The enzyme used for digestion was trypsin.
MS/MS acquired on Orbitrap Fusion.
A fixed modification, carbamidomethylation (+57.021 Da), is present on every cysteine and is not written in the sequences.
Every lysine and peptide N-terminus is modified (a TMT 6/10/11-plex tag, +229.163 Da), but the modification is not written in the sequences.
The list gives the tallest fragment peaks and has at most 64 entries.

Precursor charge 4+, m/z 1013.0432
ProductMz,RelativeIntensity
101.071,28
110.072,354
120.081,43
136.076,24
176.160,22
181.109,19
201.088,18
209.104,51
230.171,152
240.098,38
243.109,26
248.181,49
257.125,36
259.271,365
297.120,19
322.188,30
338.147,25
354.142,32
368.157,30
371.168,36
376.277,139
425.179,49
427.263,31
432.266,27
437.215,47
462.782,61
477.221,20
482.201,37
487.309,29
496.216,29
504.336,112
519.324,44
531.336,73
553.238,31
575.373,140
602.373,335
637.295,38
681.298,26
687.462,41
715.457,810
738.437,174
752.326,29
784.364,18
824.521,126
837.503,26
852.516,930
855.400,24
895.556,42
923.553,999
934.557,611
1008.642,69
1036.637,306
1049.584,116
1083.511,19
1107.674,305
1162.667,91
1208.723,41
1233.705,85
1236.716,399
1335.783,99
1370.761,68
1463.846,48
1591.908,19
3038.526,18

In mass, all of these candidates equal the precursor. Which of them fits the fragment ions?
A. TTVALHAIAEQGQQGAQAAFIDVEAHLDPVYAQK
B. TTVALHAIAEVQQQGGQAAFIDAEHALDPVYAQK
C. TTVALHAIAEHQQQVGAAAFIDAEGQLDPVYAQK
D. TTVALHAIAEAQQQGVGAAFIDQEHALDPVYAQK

B; TTVALHAIAEVQQQGGQAAFIDAEHALDPVYAQK.

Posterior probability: 0.99
Ions assigned: y1 = 376.277 | y2 = 504.336 | y3 = 575.373 | y4 = 738.437 | y5 = 837.503 | y6 = 934.557 | y7 = 1049.584 | y8 = 1162.667 | y9 = 1233.705 | y10 = 1370.761 | b2 = 432.266 | b3 = 531.336 | b4 = 602.373 | b5 = 715.457 | b6 = 852.516 | b7 = 923.553 | b8 = 1036.637 | b9 = 1107.674 | b10 = 1236.716 | b11 = 1335.783 | b12 = 1463.846 | b13 = 1591.908 | y2-NH3 = 487.309 | a5 = 687.462 | a6 = 824.521 | a7 = 895.556 | a8 = 1008.642 | a10 = 1208.723 | HA-CO internal = 181.109 | AE internal = 201.088 | HA internal = 209.104 | QGG internal = 243.109 | QQ internal = 257.125 | ALH internal = 322.188 | AEH internal = 338.147 | QQGG internal = 371.168 | HALD internal = 437.215 | imm(Q) = 101.071 | imm(H) = 110.072 | imm(F) = 120.081 | imm(Y) = 136.076 | intact tag = 230.171